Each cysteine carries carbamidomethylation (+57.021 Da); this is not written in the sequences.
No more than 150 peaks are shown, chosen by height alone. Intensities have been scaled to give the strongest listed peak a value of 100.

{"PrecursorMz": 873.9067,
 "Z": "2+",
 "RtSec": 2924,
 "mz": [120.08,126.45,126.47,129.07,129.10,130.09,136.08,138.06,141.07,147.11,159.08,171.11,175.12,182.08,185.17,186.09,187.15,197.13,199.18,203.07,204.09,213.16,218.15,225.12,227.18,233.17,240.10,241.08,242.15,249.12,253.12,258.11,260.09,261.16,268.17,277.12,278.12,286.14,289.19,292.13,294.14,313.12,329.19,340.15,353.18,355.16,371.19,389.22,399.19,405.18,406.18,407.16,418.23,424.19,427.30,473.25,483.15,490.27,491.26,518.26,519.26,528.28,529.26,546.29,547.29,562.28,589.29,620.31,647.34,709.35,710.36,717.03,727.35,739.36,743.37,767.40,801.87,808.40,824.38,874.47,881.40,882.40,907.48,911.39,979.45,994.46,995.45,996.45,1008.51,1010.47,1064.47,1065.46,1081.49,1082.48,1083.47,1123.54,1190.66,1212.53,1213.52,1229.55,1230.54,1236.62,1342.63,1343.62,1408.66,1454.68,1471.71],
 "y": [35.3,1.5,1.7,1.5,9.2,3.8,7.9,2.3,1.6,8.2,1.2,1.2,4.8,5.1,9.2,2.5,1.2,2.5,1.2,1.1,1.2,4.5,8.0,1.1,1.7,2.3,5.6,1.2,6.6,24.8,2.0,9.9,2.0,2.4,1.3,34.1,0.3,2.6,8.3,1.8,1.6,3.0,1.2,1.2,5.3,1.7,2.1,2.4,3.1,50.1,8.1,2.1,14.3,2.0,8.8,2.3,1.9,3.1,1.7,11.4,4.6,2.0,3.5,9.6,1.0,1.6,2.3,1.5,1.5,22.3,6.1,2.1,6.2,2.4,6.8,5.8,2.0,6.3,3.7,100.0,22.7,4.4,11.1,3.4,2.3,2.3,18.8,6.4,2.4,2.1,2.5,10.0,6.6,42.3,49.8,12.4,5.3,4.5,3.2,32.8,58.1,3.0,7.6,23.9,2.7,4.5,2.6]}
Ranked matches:
1. FEQLFSNGN[+0.9840]YQEAAK, 99%
Molecular formula: C78H111N19O27 | Precursor mass error: +5.2 ppm | Share of listed intensity explained: 52% | Species: Sordaria macrospora | Order not shown by the fragments: F1-E2
Annotation: 147.11 [y1] | 218.15 [y2] | 289.19 [y3] | 418.23 [y4] | 546.29 [y5] | 709.35 [y6] | 824.38 [y7] | 881.40 [y8] | 995.45 [y9] | 1082.48 [y10] | 1229.55 [y11] | 1342.63 [y12] | 277.12 [b2] | 405.18 [b3] | 518.26 [b4] | 129.10 [y1-H2O] | 130.09 [y1-NH3] | 528.28 [y5-H2O] | 529.26 [y5-NH3] | 1064.47 [y10-H2O] | 1065.46 [y10-NH3] | 1212.53 [y11-NH3] | 249.12 [a2] | 490.27 [a4] | 233.17 [internal LF-CO] | 240.10 [internal EQ-H2O] | 242.15 [internal QL] | 258.11 [internal EQ] | 261.16 [internal LF] | 292.13 [internal YQ] | 353.18 [internal EQL-H2O] | 371.19 [internal EQL] | 389.22 [internal QLF] | 406.18 [internal FSNG] | 120.08 [F immonium] | 136.08 [Y immonium] | 278.12 [b2 13C] | 547.29 [y5 13C] | 882.40 [y8 13C] | 996.45 [y9 13C]

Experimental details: Material from Sordaria macrospora was analysed. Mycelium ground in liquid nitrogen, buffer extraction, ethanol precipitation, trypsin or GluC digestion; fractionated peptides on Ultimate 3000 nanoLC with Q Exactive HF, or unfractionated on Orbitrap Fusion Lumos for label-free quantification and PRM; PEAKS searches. Sample conditions: strain: R19027 (wild type); genotype: wild type; genome: PRJNA391581; material: mycelium; time: 7 days; medium: BMM liquid medium; method: trypsin digestion, pH 8. Proteins were digested with trypsin.